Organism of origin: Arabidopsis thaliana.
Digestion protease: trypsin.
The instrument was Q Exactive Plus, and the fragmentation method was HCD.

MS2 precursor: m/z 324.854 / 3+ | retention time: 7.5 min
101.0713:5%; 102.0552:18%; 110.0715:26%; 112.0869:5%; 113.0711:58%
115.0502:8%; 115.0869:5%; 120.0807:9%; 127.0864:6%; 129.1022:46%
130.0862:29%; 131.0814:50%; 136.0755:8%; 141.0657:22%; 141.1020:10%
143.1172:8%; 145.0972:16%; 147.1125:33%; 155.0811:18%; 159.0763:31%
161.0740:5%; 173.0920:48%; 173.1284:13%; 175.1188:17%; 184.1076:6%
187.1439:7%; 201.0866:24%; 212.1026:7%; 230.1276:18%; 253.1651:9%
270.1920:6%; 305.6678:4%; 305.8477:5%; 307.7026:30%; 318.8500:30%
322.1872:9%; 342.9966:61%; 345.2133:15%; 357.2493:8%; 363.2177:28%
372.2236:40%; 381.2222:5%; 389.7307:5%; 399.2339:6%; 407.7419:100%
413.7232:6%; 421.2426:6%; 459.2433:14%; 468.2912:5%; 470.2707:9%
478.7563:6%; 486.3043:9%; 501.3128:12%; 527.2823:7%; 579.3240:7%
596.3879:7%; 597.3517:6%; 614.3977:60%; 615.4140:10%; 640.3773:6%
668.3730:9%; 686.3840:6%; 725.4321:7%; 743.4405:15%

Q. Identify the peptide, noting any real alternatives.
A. GTAELRPTK (secure, 99%)

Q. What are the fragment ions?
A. 102.0552 -> immonium E, 112.0869 -> immonium R-NH3, 129.1022 -> y1-H2O, 130.0862 -> y1-NH3, 131.0814 -> a2, 141.0657 -> b2-H2O, 145.0972 -> int TA-CO, 147.1125 -> y1, 155.0811 -> int TA-H2O, 159.0763 -> b2, 173.0920 -> int TA, 201.0866 -> int AE, 212.1026 -> b3-H2O, 270.1920 -> int LR, 305.6678 -> b6-H2O++, 305.8477 -> y8+++, 307.7026 -> y5++, 318.8500 -> precursor-H2O+++, 345.2133 -> y3, 363.2177 -> y6-H2O++, 372.2236 -> y6++, 381.2222 -> int ELR-H2O, 399.2339 -> int ELR, 407.7419 -> y7++, 413.7232 -> b8++, 468.2912 -> int LRPT, 470.2707 -> int AELR, 501.3128 -> y4, 596.3879 -> y5-H2O, 614.3977 -> y5, 725.4321 -> y6-H2O, 743.4405 -> y6